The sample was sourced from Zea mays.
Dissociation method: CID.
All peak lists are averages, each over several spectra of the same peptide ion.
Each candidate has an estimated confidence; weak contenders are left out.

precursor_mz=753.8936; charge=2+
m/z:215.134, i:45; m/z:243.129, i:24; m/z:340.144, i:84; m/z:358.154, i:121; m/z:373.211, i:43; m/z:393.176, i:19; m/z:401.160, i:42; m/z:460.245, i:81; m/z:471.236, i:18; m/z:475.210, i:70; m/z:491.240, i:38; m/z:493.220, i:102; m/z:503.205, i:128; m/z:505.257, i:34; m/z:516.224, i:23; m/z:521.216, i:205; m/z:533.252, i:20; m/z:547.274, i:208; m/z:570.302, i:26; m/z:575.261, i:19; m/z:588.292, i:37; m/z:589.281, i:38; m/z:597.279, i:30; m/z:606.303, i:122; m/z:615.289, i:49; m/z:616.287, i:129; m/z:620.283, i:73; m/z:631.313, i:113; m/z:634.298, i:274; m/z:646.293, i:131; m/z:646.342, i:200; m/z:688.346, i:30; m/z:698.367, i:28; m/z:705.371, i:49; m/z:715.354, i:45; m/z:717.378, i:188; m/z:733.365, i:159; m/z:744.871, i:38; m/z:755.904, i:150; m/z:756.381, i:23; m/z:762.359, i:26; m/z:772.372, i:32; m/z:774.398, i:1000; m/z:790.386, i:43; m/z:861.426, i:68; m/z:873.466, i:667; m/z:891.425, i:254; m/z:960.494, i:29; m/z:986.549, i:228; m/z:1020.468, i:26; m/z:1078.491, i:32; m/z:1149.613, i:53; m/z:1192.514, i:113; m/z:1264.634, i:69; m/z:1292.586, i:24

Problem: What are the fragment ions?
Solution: 215.134 a2, 243.129 b2, 340.144 b3-H2O, 358.154 b3, 373.211 y3, 460.245 y4, 491.240 int DYLV, 493.220 a4, 503.205 b4-H2O, 505.257 int LDYL, 521.216 b4, 547.274 y5, 606.303 a5, 616.287 b5-H2O, 634.298 b5, 646.342 y6, 705.371 a6, 715.354 b6-H2O, 717.378 y7, 733.365 b6, 744.871 prec-H2O(2+), 756.381 y8-H2O, 772.372 b7-H2O, 774.398 y8, 790.386 b7, 861.426 b8, 873.466 y9, 960.494 b9, 986.549 y10, 1149.613 y11, 1264.634 y12

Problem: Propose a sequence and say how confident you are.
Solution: ELDYLVGAVSSPTR
How sure: very high

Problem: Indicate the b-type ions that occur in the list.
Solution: b2, b3, b4, b5, b6, b7, b8 and b9.

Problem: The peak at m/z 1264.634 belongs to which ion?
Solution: The signal at m/z 1264.634 corresponds to y12, namely the last 12 residues (DYLVGAVSSPTR), charge 1+.

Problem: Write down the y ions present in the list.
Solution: y3, y4, y5, y6, y7, y8, y9, y10, y11 and y12.